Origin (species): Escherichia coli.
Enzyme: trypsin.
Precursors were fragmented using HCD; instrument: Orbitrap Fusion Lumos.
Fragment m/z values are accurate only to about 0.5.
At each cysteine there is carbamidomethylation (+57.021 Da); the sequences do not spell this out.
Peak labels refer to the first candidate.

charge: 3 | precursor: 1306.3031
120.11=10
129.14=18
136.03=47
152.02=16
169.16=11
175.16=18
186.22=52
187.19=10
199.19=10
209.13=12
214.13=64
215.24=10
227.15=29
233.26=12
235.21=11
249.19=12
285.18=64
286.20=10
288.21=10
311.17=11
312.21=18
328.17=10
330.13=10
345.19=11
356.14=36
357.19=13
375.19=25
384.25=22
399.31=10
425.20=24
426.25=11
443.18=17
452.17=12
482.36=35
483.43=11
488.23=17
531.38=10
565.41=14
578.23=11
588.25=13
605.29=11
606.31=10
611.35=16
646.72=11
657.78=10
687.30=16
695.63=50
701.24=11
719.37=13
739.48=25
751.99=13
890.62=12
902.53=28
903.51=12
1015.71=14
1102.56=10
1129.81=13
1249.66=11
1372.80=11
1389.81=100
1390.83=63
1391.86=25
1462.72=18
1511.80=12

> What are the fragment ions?
imm F = 120.11; imm Y = 136.03; y1 = 175.16; a2 = 186.22; b2 = 214.13; b3 = 285.18; y2 = 288.21; y3 = 345.19; b4 = 384.25; y4 = 482.36; y4 isotope = 483.43; b5 = 531.38; y9++ = 565.41; y5 = 611.35; y11++ = 695.63; a7 = 719.37; y6 = 739.48; y12++ = 751.99; y7 = 902.53; y7 isotope = 903.51; y8 = 1015.71; b10 = 1102.56; y28+++ or y9 = 1129.81; y11 = 1389.81; y11 isotope = 1390.83; b13 = 1462.72

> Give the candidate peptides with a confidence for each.
NVAVFDTAFHQTMPEESYLYALPYNLYKEHGIR 99%

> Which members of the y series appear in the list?
y1, y2, y3, y4, y5, y6, y7, y8, y9, y11 and y12.